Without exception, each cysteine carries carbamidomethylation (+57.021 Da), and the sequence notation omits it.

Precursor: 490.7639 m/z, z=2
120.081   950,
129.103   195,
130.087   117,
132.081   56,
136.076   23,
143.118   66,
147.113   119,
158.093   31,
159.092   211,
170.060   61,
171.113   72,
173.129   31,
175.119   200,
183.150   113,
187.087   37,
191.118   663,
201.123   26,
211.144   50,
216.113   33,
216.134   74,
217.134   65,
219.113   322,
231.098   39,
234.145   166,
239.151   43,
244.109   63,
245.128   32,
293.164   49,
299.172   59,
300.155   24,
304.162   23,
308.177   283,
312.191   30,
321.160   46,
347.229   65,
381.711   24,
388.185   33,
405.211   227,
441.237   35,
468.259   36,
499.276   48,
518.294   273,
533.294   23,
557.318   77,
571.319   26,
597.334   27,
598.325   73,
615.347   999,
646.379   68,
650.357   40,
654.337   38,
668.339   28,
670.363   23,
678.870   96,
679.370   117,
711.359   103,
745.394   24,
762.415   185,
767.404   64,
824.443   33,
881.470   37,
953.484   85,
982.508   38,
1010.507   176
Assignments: 175.119: y1, 304.162: y2, 405.211: y3, 518.294: y4, 615.347: y5, 308.177: y5 2+, 762.415: y6, 381.711: y6 2+, 219.113: b2, 158.093: y1-NH3, 388.185: y3-NH3, 597.334: y5-H2O, 598.325: y5-NH3, 299.172: y5-H2O 2+, 745.394: y6-NH3, 191.118: a2, 183.150: internal PL-CO, 211.144: internal PL, 217.134: internal FP-CO, 231.098: internal TE, 245.128: internal FP, 312.191: internal PLT, 441.237: internal PLTE, 120.081: imm. F
First choice: AFFPLTER [99%]
Modifications: none
Molecular formula: C47H69N11O12
Calculated monoisotopic mass: 979.5127 Da
Bonds covered: 6 of 7
Protein's organism: Homo sapiens

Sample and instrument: Material from Homo sapiens was analysed. Fragmentation was carried out by HCD.